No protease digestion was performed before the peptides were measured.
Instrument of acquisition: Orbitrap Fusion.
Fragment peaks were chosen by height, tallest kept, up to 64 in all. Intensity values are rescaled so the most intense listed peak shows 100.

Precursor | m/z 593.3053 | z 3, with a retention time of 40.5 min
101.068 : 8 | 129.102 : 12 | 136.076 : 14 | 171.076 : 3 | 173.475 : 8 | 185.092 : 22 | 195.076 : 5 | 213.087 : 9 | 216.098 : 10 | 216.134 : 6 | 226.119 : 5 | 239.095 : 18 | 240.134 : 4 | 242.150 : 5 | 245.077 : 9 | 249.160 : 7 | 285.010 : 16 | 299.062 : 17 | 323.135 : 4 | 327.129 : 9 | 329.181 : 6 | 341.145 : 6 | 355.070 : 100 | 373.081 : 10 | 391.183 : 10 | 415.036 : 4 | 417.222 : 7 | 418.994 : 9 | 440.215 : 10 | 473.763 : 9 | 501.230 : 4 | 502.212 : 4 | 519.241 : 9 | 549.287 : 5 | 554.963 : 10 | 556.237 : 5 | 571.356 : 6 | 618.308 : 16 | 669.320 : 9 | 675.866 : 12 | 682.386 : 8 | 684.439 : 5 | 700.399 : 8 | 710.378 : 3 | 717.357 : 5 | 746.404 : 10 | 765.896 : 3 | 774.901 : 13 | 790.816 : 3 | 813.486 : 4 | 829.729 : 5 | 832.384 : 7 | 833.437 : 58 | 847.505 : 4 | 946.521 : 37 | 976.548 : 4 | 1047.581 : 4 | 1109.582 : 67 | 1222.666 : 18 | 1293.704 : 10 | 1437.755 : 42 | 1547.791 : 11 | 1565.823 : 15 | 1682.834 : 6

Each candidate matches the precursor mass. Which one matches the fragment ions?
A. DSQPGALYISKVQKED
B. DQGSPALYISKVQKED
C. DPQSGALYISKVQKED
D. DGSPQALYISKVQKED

C
Matched b and y ions: 15 for A, 14 for B, 19 for C and 14 for D.

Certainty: near certain, 99%
Matched peaks: 391.18 (y3) | 519.24 (y4) | 618.31 (y5) | 746.40 (y6) | 833.44 (y7) | 417.22 (y7^2) | 946.52 (y8) | 473.76 (y8^2) | 1109.58 (y9) | 1222.67 (y10) | 1293.70 (y11) | 675.87 (y12^2) | 1437.76 (y13) | 1565.82 (y14) | 554.96 (y15^3) | 213.09 (b2) | 341.15 (b3) | 556.24 (b6) | 669.32 (b7) | 832.38 (b8) | 245.08 (y2-18) | 501.23 (y4-18) | 502.21 (y4-17) | 710.38 (y13-18^2) | 774.90 (y14-17^2) | 195.08 (b2-18) | 323.14 (b3-18) | 185.09 (a2) | 216.10 (internal QS) | 216.13 (internal SK) | 226.12 (internal PQ) | 242.15 (internal GAL) | 329.18 (internal SGAL) | 136.08 (imm(Y))